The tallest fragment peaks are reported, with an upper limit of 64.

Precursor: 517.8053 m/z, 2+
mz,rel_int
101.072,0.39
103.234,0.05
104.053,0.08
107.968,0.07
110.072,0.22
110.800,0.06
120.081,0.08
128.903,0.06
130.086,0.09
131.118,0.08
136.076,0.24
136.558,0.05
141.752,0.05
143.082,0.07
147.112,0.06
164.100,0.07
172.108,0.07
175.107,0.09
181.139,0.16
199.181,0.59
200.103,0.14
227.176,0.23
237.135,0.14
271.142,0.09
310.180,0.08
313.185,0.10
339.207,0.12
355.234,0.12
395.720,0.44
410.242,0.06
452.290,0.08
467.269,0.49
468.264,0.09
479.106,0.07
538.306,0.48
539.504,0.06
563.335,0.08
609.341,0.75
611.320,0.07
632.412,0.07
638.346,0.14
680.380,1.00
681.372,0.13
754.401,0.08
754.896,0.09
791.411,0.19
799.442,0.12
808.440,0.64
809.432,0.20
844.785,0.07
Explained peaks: 181.139 = y1, 339.207 = y3, 410.242 = y4, 467.269 = y5, 538.306 = y6, 609.341 = y7, 680.380 = y8, 808.440 = y9, 227.176 = b2, 355.234 = b3, 791.411 = y9-17, 395.720 = y9-18(2+), 199.181 = a2, 143.082 = AA internal, 172.108 = QA-28 internal, 200.103 = QA internal, 271.142 = QAA internal, 313.185 = LQA internal, 101.072 = immonium Q
Rank 1: LLQAAAGASAR[Label:13C(6)]
ID confidence: 99%
Formula: C37[13C]6H77N15O14
Calculated monoisotopic mass: 1033.5976 Da
Error: -1.5 ppm
Intensity explained: 68%
Protein match: MMS19 nucleotide excision repair protein homolog (MMS19, Q96T76)
Organism: Homo sapiens
Order not shown by the fragments: S9-A10

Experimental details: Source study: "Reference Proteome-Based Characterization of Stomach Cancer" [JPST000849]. The sample was obtained from Homo sapiens. The sample: strain: SNU-1; material: cells; health: stomach cancer; fraction: fraction 7. Proteins were cut into peptides with trypsin. Fragment spectra were generated by HCD and measured on Q Exactive.